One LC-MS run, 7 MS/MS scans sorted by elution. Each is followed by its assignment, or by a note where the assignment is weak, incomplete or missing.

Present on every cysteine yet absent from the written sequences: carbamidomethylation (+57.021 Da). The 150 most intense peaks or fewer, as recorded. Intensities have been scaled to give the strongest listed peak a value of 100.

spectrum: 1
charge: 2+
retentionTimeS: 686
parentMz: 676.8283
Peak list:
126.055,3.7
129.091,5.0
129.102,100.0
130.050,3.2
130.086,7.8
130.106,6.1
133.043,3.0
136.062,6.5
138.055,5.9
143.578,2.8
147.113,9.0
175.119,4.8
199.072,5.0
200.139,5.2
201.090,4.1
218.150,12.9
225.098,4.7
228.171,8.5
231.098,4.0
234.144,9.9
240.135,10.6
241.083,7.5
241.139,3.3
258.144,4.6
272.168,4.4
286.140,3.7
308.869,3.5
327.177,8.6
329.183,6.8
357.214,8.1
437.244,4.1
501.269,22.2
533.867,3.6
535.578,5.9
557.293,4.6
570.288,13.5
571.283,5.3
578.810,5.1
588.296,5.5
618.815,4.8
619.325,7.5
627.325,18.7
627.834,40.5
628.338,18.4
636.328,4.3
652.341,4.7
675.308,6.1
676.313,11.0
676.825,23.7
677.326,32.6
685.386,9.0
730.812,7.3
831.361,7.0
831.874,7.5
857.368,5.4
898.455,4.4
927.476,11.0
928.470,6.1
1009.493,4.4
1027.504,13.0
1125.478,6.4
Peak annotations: y(1) +K 147.113, y(2) +A 218.150, y(5) +PGE 501.269, y(10) 1125.478, b(2) +VK 228.171, b(3) +E 357.214, b(5) +EA 557.293, b(6) +K 685.386, y(1)-H2O 129.102, y(1)-NH3 130.086, y(2)-H2O 200.139, y(3)-H2O 329.183, y(6)-H3PO4 570.288, y(9)-H3PO4 898.455, y(10)-H3PO4 1027.504, prec-H3PO4^2 627.834, prec^2 676.825, y(1)-H2O+i 130.106, prec-H3PO4^2+i 628.338, prec^2+i 677.326
Interpretation: VKEEAKS(ph)PGEAK
Conf.: 0.99
Not ruled out: none
Calculated mass: 1351.6385 Da | Residues whose order the peaks leave open: V1-K2, E4-A5, P8-E10

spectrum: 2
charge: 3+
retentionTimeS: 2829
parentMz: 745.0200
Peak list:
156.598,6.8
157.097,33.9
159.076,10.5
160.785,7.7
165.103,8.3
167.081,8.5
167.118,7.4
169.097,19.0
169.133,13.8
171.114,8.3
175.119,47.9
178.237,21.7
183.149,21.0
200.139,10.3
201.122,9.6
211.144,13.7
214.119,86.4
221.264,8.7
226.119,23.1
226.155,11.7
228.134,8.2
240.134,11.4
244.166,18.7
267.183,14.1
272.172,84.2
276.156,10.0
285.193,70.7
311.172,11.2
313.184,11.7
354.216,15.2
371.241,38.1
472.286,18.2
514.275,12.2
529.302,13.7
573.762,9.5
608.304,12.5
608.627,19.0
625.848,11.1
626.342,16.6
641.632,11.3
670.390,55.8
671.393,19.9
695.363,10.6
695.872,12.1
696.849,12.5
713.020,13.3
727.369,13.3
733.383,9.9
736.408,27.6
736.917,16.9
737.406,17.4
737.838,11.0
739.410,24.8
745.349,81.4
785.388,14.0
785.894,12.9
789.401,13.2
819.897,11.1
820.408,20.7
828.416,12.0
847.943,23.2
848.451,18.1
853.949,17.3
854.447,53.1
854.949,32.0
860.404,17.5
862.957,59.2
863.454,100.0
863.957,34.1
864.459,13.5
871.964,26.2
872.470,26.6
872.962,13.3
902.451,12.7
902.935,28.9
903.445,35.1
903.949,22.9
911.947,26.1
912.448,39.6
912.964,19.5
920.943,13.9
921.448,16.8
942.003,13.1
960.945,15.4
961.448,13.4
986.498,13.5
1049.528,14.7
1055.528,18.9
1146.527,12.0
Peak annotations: y(1) +R 175.119, y(3) +PV 371.241, y(4) +T 472.286, y(6) +PT 670.390, y(10) 1146.527, y(10)^2 573.762, y(14)^2 785.388, y(17)^2 +PSS(ph) 960.945, b(2) +GV 157.097, b(3) +G 214.119, b(4) +V 313.184, b(9) 860.404, y(3)-NH3 354.216, y(4)-NH3^2 228.134, y(7)-H3PO4 739.410, y(8)-H3PO4 854.447, y(14)-H3PO4^2 736.408, y(15)-H3PO4^2 819.897, y(17)-H3PO4^2 911.947, a(4) 285.193, y(6)+i 671.393, y(14)^2+i 785.894, y(17)-H3PO4^2+i 912.448, y(17)^2+i 961.448
Interpretation: GVGVPSS(ph)PVRAPPDS(ph)PTTPVR
Conf.: 0.95
Not ruled out: none
Calculated mass: 2232.0341 Da | Residues whose order the peaks leave open: G1-V2, P5-S7, P8-V9, R10-A11, P12-S15, P16-T17, P19-V20

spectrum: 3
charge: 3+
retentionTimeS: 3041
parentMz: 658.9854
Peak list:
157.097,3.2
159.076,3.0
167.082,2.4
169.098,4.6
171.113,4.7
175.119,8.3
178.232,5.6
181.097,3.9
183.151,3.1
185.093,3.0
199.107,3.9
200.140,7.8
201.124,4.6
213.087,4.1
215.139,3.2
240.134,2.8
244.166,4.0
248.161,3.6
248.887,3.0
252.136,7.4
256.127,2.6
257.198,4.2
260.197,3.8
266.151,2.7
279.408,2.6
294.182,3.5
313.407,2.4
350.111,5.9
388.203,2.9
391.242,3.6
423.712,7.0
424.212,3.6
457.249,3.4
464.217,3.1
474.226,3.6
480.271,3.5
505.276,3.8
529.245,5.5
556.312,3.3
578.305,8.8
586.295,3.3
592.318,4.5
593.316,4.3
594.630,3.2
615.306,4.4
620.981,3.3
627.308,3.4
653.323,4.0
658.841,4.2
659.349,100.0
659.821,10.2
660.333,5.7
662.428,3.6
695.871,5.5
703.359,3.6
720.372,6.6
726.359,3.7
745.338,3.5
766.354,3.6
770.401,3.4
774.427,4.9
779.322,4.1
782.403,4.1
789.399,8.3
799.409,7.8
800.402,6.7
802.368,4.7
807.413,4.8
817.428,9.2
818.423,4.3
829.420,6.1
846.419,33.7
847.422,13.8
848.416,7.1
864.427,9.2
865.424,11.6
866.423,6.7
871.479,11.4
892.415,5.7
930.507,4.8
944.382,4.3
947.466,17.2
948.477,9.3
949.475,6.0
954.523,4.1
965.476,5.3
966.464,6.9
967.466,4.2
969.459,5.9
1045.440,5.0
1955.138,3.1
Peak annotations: y(2) +LK 260.197, y(3) +M 391.242, y(4) +N 505.276, y(5) +S 592.318, y(6) +Q 720.372, y(8) +GS(ph) 944.382, y(9) +T 1045.440, b(2) +KK 257.198, b(5) +SPD 556.312, b(7) +FN 817.428, b(8) +L 930.507, y(6)-NH3 703.359, y(7)-H3PO4 789.399, y(8)-H3PO4 846.419, y(8)-H3PO4^2 423.712, y(9)-H3PO4 947.466, y(9)-H3PO4^2 474.226, b(7)-H2O 799.409, b(7)-NH3 800.402, b(8)-NH3^2 457.249, y(8)-H3PO4^2+i 424.212, y(8)-H3PO4+i 847.422, y(9)-H3PO4+i 948.477, y(9)-H3PO4+2i 949.475
Interpretation: KKSPDFNLTGS(ph)QSNMLK
Conf.: 0.90
Not ruled out: KKSPDFNLT(ph)GSQSNMLK 0.10
Positional isomers that this scan does not fully resolve.
Calculated mass: 1973.9282 Da | Residues whose order the peaks leave open: S3-D5, F6-N7, G10-S11, L16-K17

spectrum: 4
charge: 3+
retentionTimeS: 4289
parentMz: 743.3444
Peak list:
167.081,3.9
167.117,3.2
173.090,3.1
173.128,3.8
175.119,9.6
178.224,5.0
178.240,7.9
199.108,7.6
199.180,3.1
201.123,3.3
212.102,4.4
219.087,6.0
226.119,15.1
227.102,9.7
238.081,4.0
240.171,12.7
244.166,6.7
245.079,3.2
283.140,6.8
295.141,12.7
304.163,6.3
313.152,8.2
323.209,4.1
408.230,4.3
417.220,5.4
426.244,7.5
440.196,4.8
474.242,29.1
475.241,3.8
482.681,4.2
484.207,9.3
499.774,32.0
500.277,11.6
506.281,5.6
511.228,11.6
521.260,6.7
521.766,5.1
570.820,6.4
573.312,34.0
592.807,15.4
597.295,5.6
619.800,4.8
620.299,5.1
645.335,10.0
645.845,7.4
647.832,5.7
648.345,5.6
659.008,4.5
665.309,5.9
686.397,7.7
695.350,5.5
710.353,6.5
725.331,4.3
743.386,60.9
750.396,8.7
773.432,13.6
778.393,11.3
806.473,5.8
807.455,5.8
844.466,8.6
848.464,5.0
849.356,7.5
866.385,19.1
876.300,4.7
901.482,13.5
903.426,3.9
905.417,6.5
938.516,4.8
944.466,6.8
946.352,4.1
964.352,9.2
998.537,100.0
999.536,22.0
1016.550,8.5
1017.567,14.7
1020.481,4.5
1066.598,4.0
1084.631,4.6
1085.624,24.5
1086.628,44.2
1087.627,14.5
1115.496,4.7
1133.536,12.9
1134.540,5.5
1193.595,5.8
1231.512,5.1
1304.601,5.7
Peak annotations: y(1) +R 175.119, y(5) 417.220, y(6) +G 474.242, y(7) +V 573.312, y(8) +I 686.397, y(9) +S 773.432, y(10) +A 844.466, y(11) +G 901.482, y(12) +P 998.537, y(12)^2 499.774, b(3)-H2O 238.081, int GAP 226.119, int GAPG 283.140, int PGAS 313.152, y(12)^2+i 500.277, y(12)+i 999.536
Interpretation: (pyro)-QSGT(ph)PPGM(ox)GAPGIPGASIVGGAGGR
Conf.: 0.60
Not ruled out: (pyro)-QS(ph)GTPPGM(ox)GAPGIPGASIVGGAGGR 0.20; (pyro)-QS(ph)GTPPGMGAP(ox)GIPGASIVGGAGGR 0.05
Positional isomers that this scan does not fully resolve.

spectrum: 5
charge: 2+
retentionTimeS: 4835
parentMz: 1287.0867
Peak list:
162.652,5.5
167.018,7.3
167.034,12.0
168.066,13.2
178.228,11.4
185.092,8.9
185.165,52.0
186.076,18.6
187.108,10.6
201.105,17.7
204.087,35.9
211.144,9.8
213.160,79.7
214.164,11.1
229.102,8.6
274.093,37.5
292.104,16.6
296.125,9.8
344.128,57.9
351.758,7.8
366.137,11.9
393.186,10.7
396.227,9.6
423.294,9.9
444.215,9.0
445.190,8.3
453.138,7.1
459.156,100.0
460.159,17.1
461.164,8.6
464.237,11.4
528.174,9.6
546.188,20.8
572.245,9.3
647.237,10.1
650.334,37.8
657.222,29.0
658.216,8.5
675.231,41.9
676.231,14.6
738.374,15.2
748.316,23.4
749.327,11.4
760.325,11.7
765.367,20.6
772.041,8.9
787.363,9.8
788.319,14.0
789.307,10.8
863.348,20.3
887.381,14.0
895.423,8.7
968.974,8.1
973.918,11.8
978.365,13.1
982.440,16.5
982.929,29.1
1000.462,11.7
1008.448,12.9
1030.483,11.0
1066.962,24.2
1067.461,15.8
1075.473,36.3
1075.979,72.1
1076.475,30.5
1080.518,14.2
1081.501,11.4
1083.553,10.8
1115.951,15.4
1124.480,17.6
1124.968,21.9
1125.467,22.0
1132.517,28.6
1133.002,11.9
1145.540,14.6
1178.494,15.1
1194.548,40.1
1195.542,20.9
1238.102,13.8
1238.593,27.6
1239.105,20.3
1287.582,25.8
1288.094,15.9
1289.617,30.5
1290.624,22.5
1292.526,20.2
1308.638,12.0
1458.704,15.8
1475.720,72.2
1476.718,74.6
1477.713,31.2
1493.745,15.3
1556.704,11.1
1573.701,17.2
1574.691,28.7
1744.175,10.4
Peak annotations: y(2) +PA 187.108, y(6) 748.316, y(7) +D 863.348, y(8) +D 978.365, y(10) +SL 1178.494, y(11) +N 1292.526, y(14) +PAL 1573.701, y(14)^2 787.363, y(20)^2 1124.480, b(2) +LV 213.160, b(4) +LP 423.294, b(9) 1000.462, y(4)-H3PO4 393.186, y(6)-H3PO4 650.334, y(7)-H3PO4 765.367, y(10)-H3PO4 1080.518, y(11)-H3PO4 1194.548, y(14)-H3PO4 1475.720, y(14)-NH3 1556.704, y(14)-H3PO4^2 738.374, y(20)-H3PO4^2 1075.473, y(20)-NH3^2 1115.951, b(9)-H2O 982.440, a(2) 185.165, prec-H3PO4^2 1238.102, int PMD 344.128, int PALN 396.227, int LDDT 445.190, int PMDD 459.156, int RHS(ph) 461.164, int PMDDS 546.188, int PMDDSE 675.231, b(2)+i 214.164, int PMDD+i 460.159, int PMDDSE+i 676.231, y(6)+i 749.327, y(20)-H3PO4^2+i 1075.979, y(20)-H3PO4^2+2i 1076.475, y(11)-H3PO4+i 1195.542, prec-H3PO4^2+i 1238.593, prec-H3PO4^2+2i 1239.105, y(14)-H3PO4+i 1476.718, y(14)-H3PO4+2i 1477.713
Interpretation: LVLPMDDSEPALNSLDDTRHS(ph)PA
Conf.: 0.95
Not ruled out: none
Calculated mass: 2572.1516 Da | Residues whose order the peaks leave open: L1-V2, M5-E9, P10-L12, S14-L15, T18-S21, P22-A23

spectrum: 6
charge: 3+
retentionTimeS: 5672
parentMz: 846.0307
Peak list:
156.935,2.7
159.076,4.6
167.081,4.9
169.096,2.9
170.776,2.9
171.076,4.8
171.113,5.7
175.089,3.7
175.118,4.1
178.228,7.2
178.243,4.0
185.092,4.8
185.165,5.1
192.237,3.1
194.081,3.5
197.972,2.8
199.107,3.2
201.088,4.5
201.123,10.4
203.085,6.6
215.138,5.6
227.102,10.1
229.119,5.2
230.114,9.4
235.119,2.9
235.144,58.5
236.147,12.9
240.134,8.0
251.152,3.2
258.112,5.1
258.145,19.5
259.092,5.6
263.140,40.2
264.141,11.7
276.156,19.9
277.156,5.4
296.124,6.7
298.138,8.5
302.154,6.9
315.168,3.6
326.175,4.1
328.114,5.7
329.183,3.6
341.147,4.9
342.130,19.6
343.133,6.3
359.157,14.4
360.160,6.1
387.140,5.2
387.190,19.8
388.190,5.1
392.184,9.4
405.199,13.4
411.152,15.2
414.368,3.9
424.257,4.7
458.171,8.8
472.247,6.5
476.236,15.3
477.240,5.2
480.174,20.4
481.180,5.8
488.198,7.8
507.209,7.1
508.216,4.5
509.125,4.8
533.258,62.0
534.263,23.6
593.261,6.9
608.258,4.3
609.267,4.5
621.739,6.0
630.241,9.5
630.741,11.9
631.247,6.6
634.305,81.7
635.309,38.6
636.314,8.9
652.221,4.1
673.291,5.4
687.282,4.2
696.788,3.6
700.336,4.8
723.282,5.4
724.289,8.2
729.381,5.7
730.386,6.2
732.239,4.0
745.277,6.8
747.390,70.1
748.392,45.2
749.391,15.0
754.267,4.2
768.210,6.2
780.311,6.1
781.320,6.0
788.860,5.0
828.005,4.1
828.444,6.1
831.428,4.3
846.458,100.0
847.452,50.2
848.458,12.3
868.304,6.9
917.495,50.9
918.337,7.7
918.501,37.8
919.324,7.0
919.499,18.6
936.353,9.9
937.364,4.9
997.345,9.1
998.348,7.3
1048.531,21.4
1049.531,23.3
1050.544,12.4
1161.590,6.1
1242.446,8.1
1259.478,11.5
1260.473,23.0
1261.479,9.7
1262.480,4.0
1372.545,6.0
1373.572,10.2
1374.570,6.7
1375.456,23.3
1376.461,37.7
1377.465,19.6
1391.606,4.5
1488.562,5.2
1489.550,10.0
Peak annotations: y(2) +EK 276.156, y(3) +E 405.199, y(4) +A 476.236, y(5) +G 533.258, y(6) +T 634.305, y(7) +L 747.390, y(9) +AV 917.495, y(10) +M 1048.531, b(2) +YV 263.140, b(3) +E 392.184, b(4) +D 507.209, b(5) +T 608.258, b(6) +D 723.282, b(7) +G 780.311, b(12) 1375.456, y(2)-H2O 258.145, y(3)-H2O 387.190, y(7)-H2O 729.381, y(8)-H2O 828.444, b(9)-H3PO4 936.353, a(2) 235.144, int TG 159.076, int AV 171.113, int MA-CO 175.089, int PE-CO 199.107, int AE 201.088, int VE-CO 201.123, int MA 203.085, int LT 215.138, int PE 227.102, int VE 229.119, int TGA 230.114, int EE 259.092, int MAV 302.154, int PED 342.130, int TGAE 359.157, int DLM 360.160, int S(ph)PED 509.125, a(2)+i 236.147, b(2)+i 264.141, int PED+i 343.133, y(3)-H2O+i 388.190, y(4)+i 477.240, b(4)+i 508.216, y(5)+i 534.263, y(6)+i 635.309, y(6)+2i 636.314, y(7)+i 748.392, y(7)+2i 749.391, b(7)+i 781.320, y(9)+i 918.501, y(9)+2i 919.499, b(9)-H3PO4+i 937.364, y(10)+i 1049.531, y(10)+2i 1050.544, b(12)+i 1376.461, b(12)+2i 1377.465
Interpretation: YVEDTDGSS(ph)PEDLMAVLTGAEEK
Conf.: 0.75
Not ruled out: YVEDTDGS(ph)SPEDLMAVLTGAEEK 0.25
Positional isomers that this scan does not fully resolve.

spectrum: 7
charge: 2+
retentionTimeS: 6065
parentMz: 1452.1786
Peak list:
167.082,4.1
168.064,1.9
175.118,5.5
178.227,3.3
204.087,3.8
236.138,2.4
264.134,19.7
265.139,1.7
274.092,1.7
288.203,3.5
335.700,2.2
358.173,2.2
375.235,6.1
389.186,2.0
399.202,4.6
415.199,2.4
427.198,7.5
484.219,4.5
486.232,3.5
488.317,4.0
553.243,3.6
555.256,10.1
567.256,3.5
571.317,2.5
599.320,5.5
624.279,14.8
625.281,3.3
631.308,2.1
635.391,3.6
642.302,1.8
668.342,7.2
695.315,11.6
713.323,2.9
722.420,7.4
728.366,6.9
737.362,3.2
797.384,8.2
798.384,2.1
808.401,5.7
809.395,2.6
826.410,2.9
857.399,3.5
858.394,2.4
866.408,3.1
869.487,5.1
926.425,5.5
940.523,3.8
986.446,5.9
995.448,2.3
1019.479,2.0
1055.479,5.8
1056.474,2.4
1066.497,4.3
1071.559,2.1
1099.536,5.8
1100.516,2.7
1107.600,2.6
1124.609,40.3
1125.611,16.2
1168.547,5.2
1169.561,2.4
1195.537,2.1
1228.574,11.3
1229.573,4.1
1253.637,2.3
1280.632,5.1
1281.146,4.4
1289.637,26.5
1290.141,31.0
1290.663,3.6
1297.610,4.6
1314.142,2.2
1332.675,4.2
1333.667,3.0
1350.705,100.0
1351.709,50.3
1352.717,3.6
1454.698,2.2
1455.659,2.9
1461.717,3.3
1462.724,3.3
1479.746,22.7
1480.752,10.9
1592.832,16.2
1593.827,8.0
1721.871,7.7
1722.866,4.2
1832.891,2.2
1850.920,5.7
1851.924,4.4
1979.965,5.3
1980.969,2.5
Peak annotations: y(1) +R 175.118, y(2) +L 288.203, y(3) +S 375.235, y(4) +L 488.317, y(5) +F 635.391, y(6) +S 722.420, y(7) +F 869.487, y(8) +A 940.523, y(10) +PS 1124.609, y(12) +PE 1350.705, y(13) +E 1479.746, y(14) +L 1592.832, y(15) +E 1721.871, y(16) +E 1850.920, y(17) +E 1979.965, y(23)^2 1289.637, y(16)-H2O 1832.891, y(23)-H2O^2 1280.632, b(8)-H3PO4 713.323, b(9)-H3PO4 826.410, b(14)-H3PO4 1455.659, int PPY 358.173, int PPYG 415.199, int PPYGA 486.232, int PPYGAL 599.320, int PYGALE 631.308, y(10)+i 1125.611, y(23)^2+i 1290.141, y(12)+i 1351.709, y(12)+2i 1352.717, y(13)+i 1480.752, y(14)+i 1593.827, y(15)+i 1722.866, y(16)+i 1851.924, y(17)+i 1980.969
Interpretation: ASS(ph)PPYGALEEELEPEPSAFSFLSLR
Conf.: 0.80
Not ruled out: AS(ph)SPPYGALEEELEPEPSAFSFLSLR 0.15
Positional isomers that this scan does not fully resolve.

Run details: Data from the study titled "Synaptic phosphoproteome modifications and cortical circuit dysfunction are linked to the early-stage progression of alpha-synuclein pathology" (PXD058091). Biological source: Mus musculus. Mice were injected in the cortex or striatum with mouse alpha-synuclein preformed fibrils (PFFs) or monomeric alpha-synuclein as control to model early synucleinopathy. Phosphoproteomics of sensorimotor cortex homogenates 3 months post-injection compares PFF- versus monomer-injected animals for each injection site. Sample conditions: strain: C57; material: sensorimotor cortex homogenate; treatment: monomeric alpha-synuclein (control); time: 3 months post-injection; extract: phosphopeptide enrichment (PolyMAC). Digested with trypsin. MS2 spectra: HCD, acquired on Orbitrap Fusion Lumos.